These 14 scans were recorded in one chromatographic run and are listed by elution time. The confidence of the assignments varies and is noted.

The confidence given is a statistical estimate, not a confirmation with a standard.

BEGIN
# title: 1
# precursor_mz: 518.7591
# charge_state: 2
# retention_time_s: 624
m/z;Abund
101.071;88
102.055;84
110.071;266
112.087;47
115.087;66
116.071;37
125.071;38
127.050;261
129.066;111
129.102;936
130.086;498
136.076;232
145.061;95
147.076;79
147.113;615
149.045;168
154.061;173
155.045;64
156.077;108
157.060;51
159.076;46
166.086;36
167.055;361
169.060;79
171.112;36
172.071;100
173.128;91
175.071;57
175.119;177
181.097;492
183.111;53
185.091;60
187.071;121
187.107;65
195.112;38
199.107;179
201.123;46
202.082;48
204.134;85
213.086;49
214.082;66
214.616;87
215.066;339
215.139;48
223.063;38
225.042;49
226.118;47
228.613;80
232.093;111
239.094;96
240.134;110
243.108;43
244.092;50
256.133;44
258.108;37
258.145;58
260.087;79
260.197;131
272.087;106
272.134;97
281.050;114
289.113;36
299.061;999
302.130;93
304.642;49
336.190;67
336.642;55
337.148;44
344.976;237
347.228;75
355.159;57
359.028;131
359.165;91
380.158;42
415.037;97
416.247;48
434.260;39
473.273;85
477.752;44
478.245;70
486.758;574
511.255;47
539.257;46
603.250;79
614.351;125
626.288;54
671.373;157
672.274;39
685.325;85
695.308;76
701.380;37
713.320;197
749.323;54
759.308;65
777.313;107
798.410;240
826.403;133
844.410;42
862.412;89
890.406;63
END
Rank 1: RDSPM(ox)SSLK
Probability correct: 0.99
Next best: none in contention
Annotated peaks: Imm-R-NH3 112.087, y1-H2O 129.102, y1-NH3 130.086, y1 147.113, b4 2+ 228.613, y2 260.197, b2 272.134, b5 2+ 302.130, b6-H2O 2+ 336.642, y3 347.228, b3 359.165, b7-H2O 2+ 380.158, y4-H2O 416.247, y4 434.260, parent-CH4SO 2+ 486.758, b5-CH4SO 539.257, b5 603.250, y6-CH4SO 614.351, b6-CH4SO 626.288, b6-H2O 672.274, y7-CH4SO 701.380, b7-CH4SO 713.320, a7 749.323, b7-H2O 759.308, b7 777.313, b8-CH4SO 826.403, a8 862.412, b8 890.406

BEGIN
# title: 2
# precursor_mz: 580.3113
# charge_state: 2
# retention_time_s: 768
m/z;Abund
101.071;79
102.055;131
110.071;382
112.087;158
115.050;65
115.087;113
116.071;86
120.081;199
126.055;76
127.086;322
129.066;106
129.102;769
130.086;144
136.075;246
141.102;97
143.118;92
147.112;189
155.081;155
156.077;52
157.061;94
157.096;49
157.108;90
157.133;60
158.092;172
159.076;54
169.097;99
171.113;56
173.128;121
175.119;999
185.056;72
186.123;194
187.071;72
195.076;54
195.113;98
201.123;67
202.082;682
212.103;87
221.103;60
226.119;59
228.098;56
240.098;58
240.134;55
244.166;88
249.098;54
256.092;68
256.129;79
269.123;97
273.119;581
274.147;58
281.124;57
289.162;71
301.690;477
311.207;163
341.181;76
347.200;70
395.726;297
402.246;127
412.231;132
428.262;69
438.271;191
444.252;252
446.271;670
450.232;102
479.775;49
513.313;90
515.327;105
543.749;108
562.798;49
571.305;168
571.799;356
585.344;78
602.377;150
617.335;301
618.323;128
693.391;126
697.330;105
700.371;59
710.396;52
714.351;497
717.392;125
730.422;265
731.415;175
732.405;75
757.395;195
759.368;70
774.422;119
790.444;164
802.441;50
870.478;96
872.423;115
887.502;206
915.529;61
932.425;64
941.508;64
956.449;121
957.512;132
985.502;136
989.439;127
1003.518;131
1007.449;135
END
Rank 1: unidentified

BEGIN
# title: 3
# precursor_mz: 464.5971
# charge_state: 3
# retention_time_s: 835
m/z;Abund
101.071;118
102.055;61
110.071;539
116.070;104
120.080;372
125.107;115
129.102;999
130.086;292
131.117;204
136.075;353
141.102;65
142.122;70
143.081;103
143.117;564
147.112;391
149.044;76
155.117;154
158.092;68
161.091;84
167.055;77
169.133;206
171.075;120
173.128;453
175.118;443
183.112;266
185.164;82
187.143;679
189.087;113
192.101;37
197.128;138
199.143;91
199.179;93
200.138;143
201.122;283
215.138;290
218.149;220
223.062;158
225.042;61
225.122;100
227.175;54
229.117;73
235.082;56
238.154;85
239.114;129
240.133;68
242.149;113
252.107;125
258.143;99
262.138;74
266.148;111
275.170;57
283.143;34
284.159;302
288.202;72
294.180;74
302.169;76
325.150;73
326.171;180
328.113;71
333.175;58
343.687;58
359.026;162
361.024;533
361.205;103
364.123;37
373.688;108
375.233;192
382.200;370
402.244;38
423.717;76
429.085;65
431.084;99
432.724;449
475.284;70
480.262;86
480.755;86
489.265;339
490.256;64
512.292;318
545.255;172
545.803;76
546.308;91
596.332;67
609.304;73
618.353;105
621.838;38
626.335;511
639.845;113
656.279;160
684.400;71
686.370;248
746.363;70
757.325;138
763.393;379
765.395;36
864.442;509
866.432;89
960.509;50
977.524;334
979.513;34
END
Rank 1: LSTILTHNHSLR
Probability correct: 0.99
Next best: none in contention
Annotated peaks: Imm-H 110.071, y1-NH3 158.092, a2 173.128, y1 175.118, b2-H2O 183.112, b2 201.122, b3-H2O 284.159, y2 288.202, b3 302.169, y6-NH3 2+ 373.688, y3 375.233, y6 2+ 382.200, y7-H2O 2+ 423.717, y7 2+ 432.724, y8-H2O 2+ 480.262, y8-NH3 2+ 480.755, y8 2+ 489.265, y4 512.292, y9 2+ 545.803, y9 2+ isotope 546.308, y10 2+ 596.332, y5-NH3 609.304, y5 626.335, y11 2+ 639.845, y6-NH3 746.363, y6 763.393, y7 864.442, y8 977.524

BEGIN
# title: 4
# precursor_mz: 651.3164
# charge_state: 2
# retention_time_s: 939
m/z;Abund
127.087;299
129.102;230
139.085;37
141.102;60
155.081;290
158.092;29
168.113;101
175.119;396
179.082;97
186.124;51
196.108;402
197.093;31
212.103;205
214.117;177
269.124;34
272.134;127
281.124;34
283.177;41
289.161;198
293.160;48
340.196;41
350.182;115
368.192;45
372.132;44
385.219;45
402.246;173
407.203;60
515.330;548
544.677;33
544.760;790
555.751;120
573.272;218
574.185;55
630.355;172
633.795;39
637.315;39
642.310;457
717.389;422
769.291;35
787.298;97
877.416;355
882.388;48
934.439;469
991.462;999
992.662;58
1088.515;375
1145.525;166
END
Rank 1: (fo)-KGPGGC(cam)SDLLNR
Probability correct: 0.90
Next best: none in contention
Annotated peaks: int. GP-CO 127.087, a1 129.102, int. GP 155.081, y1-NH3 158.092, y1 175.119, a2 186.124, b2-H2O 196.108, b2-NH3 197.093, int. GPG 212.103, b2 214.117, int. GPGG 269.124, y2-NH3 272.134, a3 283.177, y2 289.161, b3-H2O 293.160, a4 340.196, b4-H2O 350.182, b4 368.192, int. PGGC(cam) 372.132, y3-NH3 385.219, y3 402.246, b5-H2O 407.203, y4 515.330, y10 2+ 544.760, b11-NH3 2+ 555.751, y11 2+ 573.272, y5 630.355, parent-H2O 2+ 642.310, y6 717.389, b8-H2O 769.291, b8 787.298, y7 877.416, y8 934.439, y9 991.462, y10 1088.515, y11 1145.525

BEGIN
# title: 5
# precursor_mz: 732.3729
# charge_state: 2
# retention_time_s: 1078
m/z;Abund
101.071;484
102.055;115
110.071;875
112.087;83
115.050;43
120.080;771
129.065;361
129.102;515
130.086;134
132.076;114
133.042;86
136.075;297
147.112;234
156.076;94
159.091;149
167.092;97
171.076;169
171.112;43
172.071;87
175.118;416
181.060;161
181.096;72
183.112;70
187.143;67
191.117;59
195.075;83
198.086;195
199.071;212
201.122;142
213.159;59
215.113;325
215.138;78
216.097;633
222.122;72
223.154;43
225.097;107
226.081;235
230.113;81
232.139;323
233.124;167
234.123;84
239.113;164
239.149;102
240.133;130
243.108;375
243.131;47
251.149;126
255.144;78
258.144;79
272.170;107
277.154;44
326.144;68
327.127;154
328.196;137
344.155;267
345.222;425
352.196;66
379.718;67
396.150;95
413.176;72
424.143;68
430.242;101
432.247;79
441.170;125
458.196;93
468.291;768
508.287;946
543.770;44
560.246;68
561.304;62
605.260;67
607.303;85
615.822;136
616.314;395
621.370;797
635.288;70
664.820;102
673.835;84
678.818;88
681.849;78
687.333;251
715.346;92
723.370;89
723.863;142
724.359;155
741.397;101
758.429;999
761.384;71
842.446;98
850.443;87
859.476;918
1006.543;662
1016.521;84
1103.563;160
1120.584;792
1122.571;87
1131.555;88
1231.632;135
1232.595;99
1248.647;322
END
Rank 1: no confident match

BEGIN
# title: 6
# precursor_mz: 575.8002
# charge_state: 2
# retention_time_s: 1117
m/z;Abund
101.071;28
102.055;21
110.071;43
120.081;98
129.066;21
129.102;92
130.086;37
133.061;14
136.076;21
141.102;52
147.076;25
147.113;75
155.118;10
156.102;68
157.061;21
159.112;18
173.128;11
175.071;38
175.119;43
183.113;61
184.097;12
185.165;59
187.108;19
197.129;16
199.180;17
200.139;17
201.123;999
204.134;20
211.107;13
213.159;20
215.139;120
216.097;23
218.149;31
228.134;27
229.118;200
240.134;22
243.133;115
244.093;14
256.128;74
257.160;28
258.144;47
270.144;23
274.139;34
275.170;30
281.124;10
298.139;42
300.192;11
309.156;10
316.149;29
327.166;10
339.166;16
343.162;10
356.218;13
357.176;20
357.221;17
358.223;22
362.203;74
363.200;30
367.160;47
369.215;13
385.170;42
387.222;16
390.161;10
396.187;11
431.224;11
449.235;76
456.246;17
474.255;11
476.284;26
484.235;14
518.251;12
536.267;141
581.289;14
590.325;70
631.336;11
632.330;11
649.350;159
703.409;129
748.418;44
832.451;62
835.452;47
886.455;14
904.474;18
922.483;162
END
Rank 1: DISSVLSSSQK
Probability correct: 0.99
Next best: none in contention
Annotated peaks: Imm-Q 101.071, y1-H2O 129.102, y1-NH3 130.086, int. SS-CO 147.076, y1 147.113, int. SS-H2O 157.061, int. SV-CO 159.112, int. SS 175.071, int. VL-CO 185.165, int. SV 187.108, a2 201.123, b2-H2O 211.107, int. VL 213.159, int. SQ 216.097, b2 229.118, int. SSV-H2O 256.128, y2-H2O 257.160, y2-NH3 258.144, int. SSV 274.139, y2 275.170, b3-H2O 298.139, int. SVL 300.192, b3 316.149, y3 362.203, b4-H2O 385.170, int. ISSV 387.222, int. SSSQ 390.161, y4-H2O 431.224, y4 449.235, b5-H2O 484.235, y5-H2O 518.251, y5 536.267, y6-H2O 631.336, y6-NH3 632.330, y6 649.350, y7 748.418, y8 835.452, y9-H2O 904.474, y9 922.483

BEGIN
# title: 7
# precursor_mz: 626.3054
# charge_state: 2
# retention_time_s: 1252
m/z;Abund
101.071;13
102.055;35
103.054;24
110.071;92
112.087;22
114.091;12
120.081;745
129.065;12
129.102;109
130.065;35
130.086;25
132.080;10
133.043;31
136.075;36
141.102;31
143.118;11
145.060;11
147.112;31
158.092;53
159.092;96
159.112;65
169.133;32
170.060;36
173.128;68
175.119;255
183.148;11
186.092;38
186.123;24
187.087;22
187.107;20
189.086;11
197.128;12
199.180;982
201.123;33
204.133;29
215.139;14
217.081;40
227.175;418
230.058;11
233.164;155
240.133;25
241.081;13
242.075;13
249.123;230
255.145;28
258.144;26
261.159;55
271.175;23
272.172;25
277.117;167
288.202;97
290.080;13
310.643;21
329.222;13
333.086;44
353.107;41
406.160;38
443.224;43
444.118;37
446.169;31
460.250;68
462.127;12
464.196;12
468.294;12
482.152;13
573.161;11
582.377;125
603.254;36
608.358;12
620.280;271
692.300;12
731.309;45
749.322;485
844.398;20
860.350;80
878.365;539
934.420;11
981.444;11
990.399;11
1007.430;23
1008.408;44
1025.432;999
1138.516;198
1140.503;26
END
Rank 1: ILFEEC(cam)D(cam)LR
Probability correct: 0.75
Next best: something else (prob. 0.25)
Annotated peaks: Imm-E 102.055, Imm-R-NH3 112.087, Imm-F 120.081, Imm-C(cam) 133.043, y1-NH3 158.092, y1 175.119, a2 199.180, b2 227.175, int. LF-CO 233.164, int. FE-CO 249.123, int. LF 261.159, y2-NH3 271.175, int. FE 277.117, y2 288.202, int. EC(cam) 290.080, y4 2+ 310.643, int. C(cam)D(cam) 333.086, int. FEE 406.160, y3-NH3 443.224, int. EC(cam)D(cam)-H2O 444.118, int. C(cam)D(cam)L 446.169, y3 460.250, int. EC(cam)D(cam) 462.127, y4-NH3 603.254, y4 620.280, y5-H2O 731.309, y5 749.322, y6-H2O 860.350, y6 878.365, y7-H2O 1007.430, y7-NH3 1008.408, y7 1025.432, y8 1138.516

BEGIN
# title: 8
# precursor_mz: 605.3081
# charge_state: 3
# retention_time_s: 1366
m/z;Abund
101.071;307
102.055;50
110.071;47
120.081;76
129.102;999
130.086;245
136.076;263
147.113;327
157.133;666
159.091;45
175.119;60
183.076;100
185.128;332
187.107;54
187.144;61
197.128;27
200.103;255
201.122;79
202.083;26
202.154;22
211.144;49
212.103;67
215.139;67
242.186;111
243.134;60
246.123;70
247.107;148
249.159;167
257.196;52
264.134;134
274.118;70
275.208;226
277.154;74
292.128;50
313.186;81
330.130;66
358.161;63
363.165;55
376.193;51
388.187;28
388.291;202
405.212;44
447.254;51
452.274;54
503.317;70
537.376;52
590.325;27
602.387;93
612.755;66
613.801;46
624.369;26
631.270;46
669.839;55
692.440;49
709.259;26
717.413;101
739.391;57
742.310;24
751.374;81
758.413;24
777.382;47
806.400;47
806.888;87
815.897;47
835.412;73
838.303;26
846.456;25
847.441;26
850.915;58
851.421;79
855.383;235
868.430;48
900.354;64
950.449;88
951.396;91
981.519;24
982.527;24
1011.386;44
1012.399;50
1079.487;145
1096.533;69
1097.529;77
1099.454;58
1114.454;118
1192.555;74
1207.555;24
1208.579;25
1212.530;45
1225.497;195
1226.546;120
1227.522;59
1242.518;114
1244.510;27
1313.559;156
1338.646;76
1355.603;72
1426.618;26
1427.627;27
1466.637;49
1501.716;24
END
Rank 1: LAQYLEDLEDVDLKK with a sodium ion in place of a proton (+21.982 Da) (unlocalised)
Probability correct: 0.90
Next best: none in contention
Annotated peaks: Imm-Q 101.071, Imm-E 102.055, y1-H2O 129.102, y1-NH3 130.086, Imm-Y 136.076, y1 147.113, a2 157.133, b2 185.128, y2-H2O 257.196, y2 275.208, b3 313.186, int. DVD 330.130, int. LED 358.161, int. AQY 363.165, y3 388.291, int. QYL 405.212, y4 503.317, y5 602.387, y11 2+ 669.839, y6 717.413, y12 2+ 751.374, y13-H2O 2+ 806.400, y13-NH3 2+ 806.888, y7 846.456, y14 2+ 850.915, y14 2+ isotope 851.421, b7 855.383, b8-H2O 950.449, b9-H2O 1079.487, b10 1212.530, b12 1426.618, b12 isotope 1427.627

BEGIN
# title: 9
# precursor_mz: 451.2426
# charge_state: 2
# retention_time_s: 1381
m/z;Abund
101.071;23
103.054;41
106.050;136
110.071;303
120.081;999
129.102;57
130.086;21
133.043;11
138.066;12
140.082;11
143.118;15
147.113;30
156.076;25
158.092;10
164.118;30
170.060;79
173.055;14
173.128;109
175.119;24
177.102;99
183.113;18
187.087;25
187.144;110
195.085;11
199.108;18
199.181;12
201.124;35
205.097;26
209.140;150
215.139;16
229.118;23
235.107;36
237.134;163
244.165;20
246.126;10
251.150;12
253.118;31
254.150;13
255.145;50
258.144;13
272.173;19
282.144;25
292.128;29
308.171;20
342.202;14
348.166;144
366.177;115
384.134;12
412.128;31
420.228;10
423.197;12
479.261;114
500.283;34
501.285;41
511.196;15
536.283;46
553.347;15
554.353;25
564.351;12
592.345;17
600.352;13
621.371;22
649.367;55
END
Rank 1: HVEILGFS
Probability correct: 0.98
Next best: none in contention
Annotated peaks: y1 106.050, Imm-H 110.071, Imm-F 120.081, int. GF-CO 177.102, int. VE-CO 201.124, int. GF 205.097, a2 209.140, int. VE 229.118, y2-H2O 235.107, b2 237.134, y2 253.118, y3-H2O 292.128, int. VEI 342.202, b3-H2O 348.166, b3 366.177, b4 479.261, a5 564.351, b5 592.345, a6 621.371, b6 649.367

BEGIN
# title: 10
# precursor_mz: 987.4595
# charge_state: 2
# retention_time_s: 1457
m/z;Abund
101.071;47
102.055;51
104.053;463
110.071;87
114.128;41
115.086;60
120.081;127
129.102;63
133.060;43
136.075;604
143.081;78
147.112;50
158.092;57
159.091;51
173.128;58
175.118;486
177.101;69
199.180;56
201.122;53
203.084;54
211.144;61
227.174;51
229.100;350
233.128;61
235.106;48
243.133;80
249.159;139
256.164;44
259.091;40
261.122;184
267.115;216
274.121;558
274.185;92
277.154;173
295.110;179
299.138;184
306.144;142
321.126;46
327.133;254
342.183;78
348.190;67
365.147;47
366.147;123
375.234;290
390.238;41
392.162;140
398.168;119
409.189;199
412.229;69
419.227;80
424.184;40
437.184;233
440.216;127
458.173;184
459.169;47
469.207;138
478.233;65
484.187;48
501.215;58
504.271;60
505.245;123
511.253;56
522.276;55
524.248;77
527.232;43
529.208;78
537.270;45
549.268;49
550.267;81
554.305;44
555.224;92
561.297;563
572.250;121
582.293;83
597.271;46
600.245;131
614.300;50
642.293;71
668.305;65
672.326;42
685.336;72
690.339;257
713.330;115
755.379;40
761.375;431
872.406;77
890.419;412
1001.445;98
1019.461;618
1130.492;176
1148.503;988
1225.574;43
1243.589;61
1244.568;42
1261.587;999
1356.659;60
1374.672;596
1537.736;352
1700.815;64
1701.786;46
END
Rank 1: AAMYYLLEEEAEGETVR
Probability correct: 0.99
Next best: none in contention
Annotated peaks: Imm-E 102.055, Imm-M 104.053, a2 115.086, Imm-Y 136.075, b2 143.081, y1-NH3 158.092, int. TV-CO 173.128, y1 175.118, int. LL-CO 199.180, int. TV 201.122, int. AM 203.084, int. LL 227.174, int. LE 243.133, int. YL-CO 249.159, int. EE 259.091, int. MY-CO 267.115, b3 274.121, y2 274.185, int. YL 277.154, int. MY 295.110, int. YY-CO 299.138, int. YY 327.133, int. AMY 366.147, y3 375.234, int. YLL 390.238, a4 409.189, b4 437.184, int. YYL 440.216, int. MYY 458.173, int. EEEA 459.169, int. LEEE 501.215, y4 504.271, int. AMYY 529.208, y5 561.297, a5 572.250, b5 600.245, y6-H2O 672.326, a6 685.336, y6 690.339, b6 713.330, y7 761.375, y8-H2O 872.406, y8 890.419, y9-H2O 1001.445, y9 1019.461, y10-H2O 1130.492, y10 1148.503, y11-NH3 1244.568, y11 1261.587, y12-H2O 1356.659, y12 1374.672, y13 1537.736

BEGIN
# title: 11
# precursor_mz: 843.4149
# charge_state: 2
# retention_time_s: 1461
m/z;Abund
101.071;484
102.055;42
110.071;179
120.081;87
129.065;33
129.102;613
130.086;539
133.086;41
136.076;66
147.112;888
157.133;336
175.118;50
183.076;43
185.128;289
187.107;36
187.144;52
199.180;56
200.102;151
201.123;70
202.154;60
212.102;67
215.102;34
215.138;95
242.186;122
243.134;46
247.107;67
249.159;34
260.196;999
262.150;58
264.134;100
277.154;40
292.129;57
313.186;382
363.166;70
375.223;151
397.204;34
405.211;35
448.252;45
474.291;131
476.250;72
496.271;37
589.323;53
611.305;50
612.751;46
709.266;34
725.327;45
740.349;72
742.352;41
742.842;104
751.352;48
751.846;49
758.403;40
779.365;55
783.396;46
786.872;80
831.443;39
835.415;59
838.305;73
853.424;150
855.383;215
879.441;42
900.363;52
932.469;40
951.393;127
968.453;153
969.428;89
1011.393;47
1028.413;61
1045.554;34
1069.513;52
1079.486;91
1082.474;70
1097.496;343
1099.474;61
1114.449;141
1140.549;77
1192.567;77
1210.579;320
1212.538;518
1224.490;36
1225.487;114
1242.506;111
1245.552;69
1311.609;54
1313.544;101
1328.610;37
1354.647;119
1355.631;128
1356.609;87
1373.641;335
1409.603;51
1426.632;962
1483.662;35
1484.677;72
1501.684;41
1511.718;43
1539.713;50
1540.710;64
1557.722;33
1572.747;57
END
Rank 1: no confident match

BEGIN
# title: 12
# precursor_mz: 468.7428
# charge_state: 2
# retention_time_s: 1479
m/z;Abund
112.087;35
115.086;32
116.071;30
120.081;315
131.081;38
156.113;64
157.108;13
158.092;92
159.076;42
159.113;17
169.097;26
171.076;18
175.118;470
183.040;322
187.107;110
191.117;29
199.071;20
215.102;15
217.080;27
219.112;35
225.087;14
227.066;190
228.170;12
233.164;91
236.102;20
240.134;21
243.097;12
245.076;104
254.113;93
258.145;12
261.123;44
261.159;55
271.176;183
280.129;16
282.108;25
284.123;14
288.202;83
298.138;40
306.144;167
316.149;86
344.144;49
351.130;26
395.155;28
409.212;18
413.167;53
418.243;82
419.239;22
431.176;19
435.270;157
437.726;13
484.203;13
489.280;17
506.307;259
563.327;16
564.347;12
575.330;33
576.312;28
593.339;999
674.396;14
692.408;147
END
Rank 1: (fo)-TDVSAFLR
Probability correct: 0.90
Next best: none in contention
Annotated peaks: Imm-R-NH3 112.087, Imm-F 120.081, int. SA-CO 131.081, y1-H2O 157.108, y1-NH3 158.092, int. SA 159.076, int. VS-CO 159.113, int. VS-H2O 169.097, y1 175.118, int. VS 187.107, int. AF-CO 191.117, int. DV 215.102, a2 217.080, int. AF 219.112, b2-H2O 227.066, int. FL-CO 233.164, int. VSA-H2O 240.134, b2 245.076, int. VSA 258.145, int. FL 261.159, y2-NH3 271.176, y2 288.202, int. SAF 306.144, a3 316.149, b3 344.144, b4-H2O 413.167, y3-NH3 418.243, b4 431.176, y3 435.270, b5-H2O 484.203, y4-NH3 489.280, y4 506.307, y5-H2O 575.330, y5-NH3 576.312, y5 593.339, y6-H2O 674.396, y6 692.408

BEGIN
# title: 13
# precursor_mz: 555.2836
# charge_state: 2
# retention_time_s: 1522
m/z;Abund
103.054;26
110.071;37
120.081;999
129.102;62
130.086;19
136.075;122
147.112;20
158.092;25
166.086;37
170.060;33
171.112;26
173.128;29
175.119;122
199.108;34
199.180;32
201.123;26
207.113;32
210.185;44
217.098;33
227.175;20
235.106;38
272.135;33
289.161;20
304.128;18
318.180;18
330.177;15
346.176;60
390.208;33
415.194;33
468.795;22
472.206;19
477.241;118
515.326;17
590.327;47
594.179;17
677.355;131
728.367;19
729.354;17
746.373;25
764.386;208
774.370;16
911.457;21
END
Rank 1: (fo)-GLFSSLSTNR
Probability correct: 0.85
Next best: something else (prob. 0.15)
Annotated peaks: Imm-F 120.081, y1-NH3 158.092, a2 171.112, int. SL-CO 173.128, y1 175.119, b2 199.108, int. SL 201.123, int. FS-CO 207.113, int. FS-H2O 217.098, int. FS 235.106, y2-NH3 272.135, y2 289.161, a3 318.180, y6-H2O 2+ 330.177, b3 346.176, y3 390.208, b4-H2O 415.194, y4 477.241, y5 590.327, y6 677.355, y7-H2O 746.373, y7 764.386, y8 911.457

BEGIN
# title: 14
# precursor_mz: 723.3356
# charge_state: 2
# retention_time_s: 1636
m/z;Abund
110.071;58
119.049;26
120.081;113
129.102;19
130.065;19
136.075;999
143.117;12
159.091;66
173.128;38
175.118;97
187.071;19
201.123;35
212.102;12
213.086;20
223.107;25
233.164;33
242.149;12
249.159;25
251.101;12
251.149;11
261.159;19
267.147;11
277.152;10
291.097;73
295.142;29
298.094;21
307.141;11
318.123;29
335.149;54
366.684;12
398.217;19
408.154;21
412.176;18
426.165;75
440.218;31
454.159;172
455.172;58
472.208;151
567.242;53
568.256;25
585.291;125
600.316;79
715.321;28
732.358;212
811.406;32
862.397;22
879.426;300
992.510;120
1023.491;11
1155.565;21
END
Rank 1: (fo)-FDYLFFIHC(cam)R
Probability correct: 0.90
Next best: none in contention
Annotated peaks: Imm-H 110.071, Imm-F 120.081, Imm-Y 136.075, y1 175.118, int. LF-CO 233.164, int. YL-CO 249.159, int. IH 251.149, int. LF 261.159, int. FF-CO 267.147, int. YL 277.152, b2 291.097, int. FF 295.142, int. HC(cam) 298.094, y2-NH3 318.123, y2 335.149, y5 2+ 366.684, int. FIH 398.217, a3 426.165, y6 2+ 440.218, b3 454.159, y3 472.208, b4 567.242, y4 585.291, y5 732.358, y6-NH3 862.397, y6 879.426, y7 992.510, y8 1155.565

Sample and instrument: The biological source of the sample is Mus musculus. The protease used was trypsin. Instrument used: Q Exactive HF. Fragmentation used: HCD.